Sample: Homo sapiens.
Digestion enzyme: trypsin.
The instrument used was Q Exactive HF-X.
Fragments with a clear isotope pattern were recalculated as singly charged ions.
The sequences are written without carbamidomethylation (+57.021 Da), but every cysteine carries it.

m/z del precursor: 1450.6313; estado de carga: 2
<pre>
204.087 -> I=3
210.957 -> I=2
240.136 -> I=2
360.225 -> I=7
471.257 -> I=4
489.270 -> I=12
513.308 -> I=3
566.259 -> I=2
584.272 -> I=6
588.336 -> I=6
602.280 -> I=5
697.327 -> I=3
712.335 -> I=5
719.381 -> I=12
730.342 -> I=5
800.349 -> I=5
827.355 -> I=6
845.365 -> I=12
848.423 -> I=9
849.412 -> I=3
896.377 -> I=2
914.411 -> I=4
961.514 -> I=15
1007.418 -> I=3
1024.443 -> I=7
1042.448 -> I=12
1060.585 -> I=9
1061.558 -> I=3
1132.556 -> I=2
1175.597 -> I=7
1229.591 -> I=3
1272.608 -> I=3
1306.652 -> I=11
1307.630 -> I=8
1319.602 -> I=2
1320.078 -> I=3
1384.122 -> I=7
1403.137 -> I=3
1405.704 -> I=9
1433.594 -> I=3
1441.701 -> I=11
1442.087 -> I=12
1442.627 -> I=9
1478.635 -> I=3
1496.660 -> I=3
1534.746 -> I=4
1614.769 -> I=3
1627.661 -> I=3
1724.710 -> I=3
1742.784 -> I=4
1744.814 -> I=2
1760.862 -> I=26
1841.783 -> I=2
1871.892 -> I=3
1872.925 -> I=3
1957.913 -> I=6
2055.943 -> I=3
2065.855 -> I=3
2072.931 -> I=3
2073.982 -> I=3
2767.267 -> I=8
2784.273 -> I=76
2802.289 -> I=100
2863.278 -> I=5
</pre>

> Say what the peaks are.
| m/z | ion |
|---|---|
| 360.225 | y3 +NVK |
| 489.270 | y4 +E |
| 588.336 | y5 +V |
| 719.381 | y6 +M |
| 848.423 | y7 +E |
| 961.514 | y8 +L |
| 1060.585 | y9 +V |
| 1175.597 | y10 +D |
| 1306.652 | y11 +M |
| 1405.704 | y12 +V |
| 1534.746 | y13 +E |
| 1760.862 | y15 +PE |
| 2055.943 | y17 +S[Phospho]Q |
| 602.280 | b5 |
| 730.342 | b6 +Q |
| 845.365 | b7 +D |
| 471.257 | y4-H2O |
| 1871.892 | y16-NH3 |
| 1957.913 | y17-H3PO4 |
| 2072.931 | y18-H3PO4 |
| 584.272 | b5-H2O |
| 712.335 | b6-H2O |
| 827.355 | b7-H2O |
| 1042.448 | b9-H3PO4 |
| 1496.660 | b13-H3PO4 |
| 1627.661 | b14-H3PO4 |
| 1841.783 | b16-H3PO4 |

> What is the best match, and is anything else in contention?
ESEKQQDS[Phospho]QPEEVMDVLEMVENVK (confident)

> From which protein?
Pinin (PNN, Q9H307), residues 374 to 397.